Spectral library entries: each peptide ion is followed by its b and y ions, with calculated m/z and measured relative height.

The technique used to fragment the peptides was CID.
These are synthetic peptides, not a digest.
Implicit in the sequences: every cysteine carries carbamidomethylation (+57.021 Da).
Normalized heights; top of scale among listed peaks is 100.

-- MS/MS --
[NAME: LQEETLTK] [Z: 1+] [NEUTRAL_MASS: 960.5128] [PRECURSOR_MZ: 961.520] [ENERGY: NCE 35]
m/z          Abund        Annotation
--------------------------------------
361.245      26.0         y3
371.193      16.0         b3
462.292      100.0        y4
500.235      23.0         b4
591.335      67.0         y5
601.283      42.0         b5
714.367      47.0         b6
720.377      88.0         y6
815.415      40.0         b7
848.436      11.0         y7

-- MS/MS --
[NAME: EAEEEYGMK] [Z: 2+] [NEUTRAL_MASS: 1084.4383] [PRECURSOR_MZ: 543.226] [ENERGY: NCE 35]
m/z          Abund        Annotation
--------------------------------------
201.087      3.0          b2
278.153      11.0         y2
330.130      2.0          b3
335.175      92.0         y3
378.665      2.0          y6 2+
443.187      28.0         y7 2+
459.172      1.0          b4
478.705      2.0          y8 2+
498.238      100.0        y4
588.215      2.0          b5
627.281      88.0         y5
751.278      2.0          b6
756.323      66.0         y6
885.366      21.0         y7
939.340      3.0          b8

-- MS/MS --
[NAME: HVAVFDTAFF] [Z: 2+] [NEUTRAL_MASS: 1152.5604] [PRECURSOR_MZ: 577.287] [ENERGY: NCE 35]
m/z          Abund        Annotation
--------------------------------------
166.086      3.0          y1
313.155      24.0         y2
384.192      1.0          y3
407.240      3.0          b4
421.214      20.0         b8 2+
485.239      4.0          y4
494.748      100.0        b9 2+
554.309      6.0          b5
600.266      2.0          y5
669.336      2.0          b6
747.335      3.0          y6
770.383      3.0          b7
841.420      70.0         b8
988.489      34.0         b9

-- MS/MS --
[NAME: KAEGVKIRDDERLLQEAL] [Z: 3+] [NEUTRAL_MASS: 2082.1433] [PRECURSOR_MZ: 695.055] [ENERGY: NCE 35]
m/z          Abund        Annotation
--------------------------------------
329.182      2.0          b3
441.780      2.0          b8 2+
485.272      2.0          b5
499.293      6.0          b9 2+
556.807      14.0         b10 2+
613.367      3.0          b6
621.328      1.0          b11 2+
679.357      2.0          y11 2+
686.408      1.0          y6
735.899      4.0          y12 2+
755.920      1.0          b13 2+
799.947      10.0         y13 2+
812.462      7.0          b14 2+
842.509      4.0          y7
849.481      4.0          y14 2+
876.492      12.0         b15 2+
877.992      26.0         y15 2+
941.013      12.0         b16 2+
942.513      54.0         y16 2+
971.552      19.0         y8
976.532      14.0         b17 2+
978.031      100.0        y17 2+
1086.579     6.0          y9
1201.606     1.0          y10

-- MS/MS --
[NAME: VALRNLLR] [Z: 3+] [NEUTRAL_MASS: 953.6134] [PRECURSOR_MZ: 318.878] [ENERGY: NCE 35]
m/z          Abund        Annotation
--------------------------------------
171.113      12.0         b2
288.203      4.0          y2
336.219      2.0          y5 2+
392.761      100.0        y6 2+
428.280      50.0         y7 2+

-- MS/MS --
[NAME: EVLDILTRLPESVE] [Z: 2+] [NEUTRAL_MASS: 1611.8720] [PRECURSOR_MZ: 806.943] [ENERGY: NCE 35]
m/z          Abund        Annotation
--------------------------------------
334.161      2.2          y3
457.229      2.2          b4
560.256      83.3         y5
570.313      5.6          b5
575.845      2.2          b10 2+
636.346      1.1          y11 2+
640.366      4.4          b11 2+
673.340      36.7         y6
683.397      16.7         b6
692.888      2.2          y12 2+
733.417      60.0         b13 2+
742.422      3.3          y13 2+
784.445      18.9         b7
829.441      11.1         y7
930.489      10.0         y8
940.546      35.5         b8
1043.573     8.9          y9
1053.630     100.0        b9
1150.683     2.2          b10
1156.657     1.1          y10
1279.726     10.0         b11
1366.758     5.6          b12

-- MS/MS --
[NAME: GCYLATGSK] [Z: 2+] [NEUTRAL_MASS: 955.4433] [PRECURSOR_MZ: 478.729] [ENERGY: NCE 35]
m/z          Abund        Annotation
--------------------------------------
218.059      32.0         b2
234.145      1.0          y2
291.166      8.0          y3
381.123      20.0         b3
392.214      15.0         y4
450.218      4.0          y8 2+
463.251      28.0         y5
494.207      7.0          b4
565.244      10.0         b5
576.335      40.0         y6
666.292      3.0          b6
739.398      100.0        y7
810.345      2.0          b8

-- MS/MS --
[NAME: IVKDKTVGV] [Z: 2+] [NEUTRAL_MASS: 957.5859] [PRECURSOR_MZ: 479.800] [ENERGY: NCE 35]
m/z          Abund        Annotation
--------------------------------------
175.108      5.0          y2
213.160      20.0         b2
228.644      2.0          b4 2+
274.176      3.0          y3
341.255      2.0          b3
343.216      1.0          b6 2+
373.724      100.0        y7 2+
375.224      6.0          y4
392.750      10.0         b7 2+
421.261      21.0         b8 2+
423.258      31.0         y8 2+
456.282      16.0         b4
503.319      6.0          y5
584.377      3.0          b5
618.346      29.0         y6
685.424      3.0          b6
746.441      97.0         y7
784.493      9.0          b7
841.514      3.0          b8
845.509      7.0          y8

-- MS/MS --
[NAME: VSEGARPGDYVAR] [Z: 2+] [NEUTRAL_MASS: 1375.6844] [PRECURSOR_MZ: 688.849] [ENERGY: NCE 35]
m/z          Abund        Annotation
--------------------------------------
246.156      1.0          y2
345.224      2.0          y3
389.198      1.0          y7 2+
467.249      2.0          y8 2+
502.767      3.0          y9 2+
508.288      95.0         y4
516.741      2.0          b10 2+
531.278      58.0         y10 2+
566.275      2.0          b11 2+
595.799      4.0          y11 2+
600.310      14.0         b6
601.794      4.0          b12 2+
623.315      2.0          y5
639.315      3.0          y12 2+
680.336      35.0         y6
777.389      45.0         y7
869.411      100.0        b9
1032.474     5.0          b10
1131.543     7.0          b11
1202.580     15.0         b12

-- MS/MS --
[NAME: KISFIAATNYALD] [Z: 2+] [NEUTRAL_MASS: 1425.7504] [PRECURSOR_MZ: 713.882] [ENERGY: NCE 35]
m/z          Abund        Annotation
--------------------------------------
242.186      3.0          b2
247.129      17.0         y2
318.166      5.0          y3
329.218      3.0          b3
476.287      13.0         b4
481.229      7.0          y4
555.303      9.0          b10 2+
589.371      67.0         b5
590.822      51.0         b11 2+
595.272      14.0         y5
647.364      100.0        b12 2+
660.408      48.0         b6
696.320      57.0         y6
731.445      58.0         b7
767.357      27.0         y7
832.493      25.0         b8
838.394      46.0         y8
946.536      15.0         b9
951.478      13.0         y9
1098.547     6.0          y10
1109.599     27.0         b10
1180.636     90.0         b11
1185.579     8.0          y11
1293.720     1.0          b12

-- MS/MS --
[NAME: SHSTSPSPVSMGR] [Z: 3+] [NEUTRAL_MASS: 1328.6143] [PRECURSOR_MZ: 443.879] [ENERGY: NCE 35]
m/z          Abund        Annotation
--------------------------------------
175.119      2.0          y1
225.098      4.0          b2
232.140      3.0          y2
299.135      3.0          b6 2+
323.671      100.0        y6 2+
342.651      29.0         b7 2+
363.181      7.0          y3
391.177      15.0         b8 2+
413.178      1.0          b4
415.713      8.0          y8 2+
450.213      25.0         y4
484.228      6.0          b10 2+
500.210      6.0          b5
549.281      10.0         y5
646.334      22.0         y6
684.295      49.0         b7
733.366      1.0          y7

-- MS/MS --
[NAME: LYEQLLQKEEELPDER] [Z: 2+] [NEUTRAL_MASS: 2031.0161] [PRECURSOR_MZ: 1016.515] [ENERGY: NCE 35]
m/z          Abund        Annotation
--------------------------------------
304.162      63.0         y2
406.197      6.0          b3
419.188      4.0          y3
516.241      83.0         y4
534.256      13.0         b4
572.778      1.0          y9 2+
573.314      1.0          b9 2+
629.325      86.0         y5
647.340      27.0         b5
693.349      2.0          y11 2+
749.891      8.0          y12 2+
758.368      47.0         y6
760.424      29.0         b6
813.920      23.0         y13 2+
878.442      34.0         y14 2+
887.411      65.0         y7
888.483      49.0         b7
959.973      15.0         y15 2+
1144.548     100.0        y9
1145.620     85.0         b9
1272.607     61.0         y10
1274.663     33.0         b10
1385.691     76.0         y11
1403.705     52.0         b11
1498.775     29.0         y12
1516.789     56.0         b12
1613.842     1.0          b13
1626.833     4.0          y13
1728.869     69.0         b14
1755.876     3.0          y14
1857.912     8.0          b15

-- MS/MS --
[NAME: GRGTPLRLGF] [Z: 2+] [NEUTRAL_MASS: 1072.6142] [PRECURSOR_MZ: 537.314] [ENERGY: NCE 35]
m/z          Abund        Annotation
--------------------------------------
166.086      15.0         y1
214.130      22.0         b2
223.108      19.0         y2
235.130      10.0         b5 2+
271.151      6.0          b3
291.672      7.0          b6 2+
336.192      7.0          y3
351.719      12.0         y6 2+
369.722      75.0         b7 2+
372.199      18.0         b4
402.242      4.0          y7 2+
426.264      9.0          b8 2+
454.775      34.0         b9 2+
469.252      4.0          b5
492.293      13.0         y4
508.804      7.0          y9 2+
582.336      19.0         b6
605.377      4.0          y5
702.430      100.0        y6
738.437      1.0          b7
803.477      18.0         y7
860.499      94.0         y8
908.542      4.0          b9

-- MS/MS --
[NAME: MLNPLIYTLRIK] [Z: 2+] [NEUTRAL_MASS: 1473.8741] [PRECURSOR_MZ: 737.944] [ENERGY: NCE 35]
m/z          Abund        Annotation
--------------------------------------
245.132      7.0          b2
260.197      7.0          y2
359.175      27.9         b3
397.250      4.7          y6 2+
416.298      14.0         y3
453.792      7.0          y7 2+
456.228      9.3          b4
510.334      7.0          y8 2+
529.382      14.0         y4
558.861      34.9         y9 2+
569.312      20.9         b5
608.350      14.0         b10 2+
615.882      72.1         y10 2+
630.430      32.6         y5
664.892      41.9         b11 2+
672.424      23.3         y11 2+
682.396      48.8         b6
793.493      100.0        y6
845.459      9.3          b7
906.577      41.9         y7
946.507      7.0          b8
1019.661     14.0         y8
1059.591     7.0          b9
1116.714     83.7         y9
1215.692     16.3         b10
1230.757     14.0         y10
1328.776     9.3          b11